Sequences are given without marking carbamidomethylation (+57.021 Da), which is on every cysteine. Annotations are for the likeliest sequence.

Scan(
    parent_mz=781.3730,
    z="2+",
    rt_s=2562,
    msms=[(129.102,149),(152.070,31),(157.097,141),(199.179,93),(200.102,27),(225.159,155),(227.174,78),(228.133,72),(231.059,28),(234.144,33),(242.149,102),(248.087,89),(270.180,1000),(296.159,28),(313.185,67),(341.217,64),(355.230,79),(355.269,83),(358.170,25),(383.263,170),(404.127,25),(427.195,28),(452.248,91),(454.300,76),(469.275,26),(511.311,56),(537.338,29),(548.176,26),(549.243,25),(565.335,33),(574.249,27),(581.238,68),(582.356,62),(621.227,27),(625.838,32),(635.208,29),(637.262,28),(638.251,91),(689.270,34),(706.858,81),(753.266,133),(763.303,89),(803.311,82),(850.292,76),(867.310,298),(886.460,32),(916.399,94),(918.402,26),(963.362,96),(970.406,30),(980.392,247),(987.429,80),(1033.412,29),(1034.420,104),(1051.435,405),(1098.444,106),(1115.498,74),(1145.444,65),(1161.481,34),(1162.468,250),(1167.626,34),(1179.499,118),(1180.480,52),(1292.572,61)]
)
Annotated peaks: 248.087 is y2+ +ND, 638.251 is y5+ +KDM(+15.99), 753.266 is y6+ +D, 867.310 is y7+ +N, 980.392 is y8+ +L, 1051.435 is y9+ +A, 1179.499 is y10+ +Q, 1292.572 is y11+ +L, 157.097 is b2+ +GV, 270.180 is b3+ +L, 383.263 is b4+ +L, 582.356 is b6+ +QA, 1167.626 is b11+, 231.059 is y2-NH3+, 689.270 is y6-CH4SO+, 803.311 is y7-CH4SO+, 850.292 is y7-NH3+, 916.399 is y8-CH4SO+, 963.362 is y8-NH3+, 987.429 is y9-CH4SO+, 1033.412 is y9-H2O+, 1034.420 is y9-NH3+, 1115.498 is y10-CH4SO+, 1161.481 is y10-H2O+, 1162.468 is y10-NH3+, 581.238 is y10-H2O++, 565.335 is b6-NH3+, 129.102 is a2+, 355.269 is a4+, 199.179 is internal-LL-CO, 200.102 is internal-QA, 227.174 is internal-LL, 228.133 is internal-LN, 242.149 is internal-LQ, 313.185 is internal-LQA, 355.230 is internal-LLQ, 358.170 is internal-NDK, 454.300 is internal-VLLQ
Top hit: GVLLQALNDKDM(+15.99)ND
Certainty: 90%
Intensity explained: 79%; Source protein: Kinesin-like protein KIF1B (KIF1B, O60333); Position in protein: 1776-1789; Order taken from the database: G1-V2, K10-D11, N13-D14

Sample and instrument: The sample originates from Homo sapiens. The experiment used HCD for fragmentation.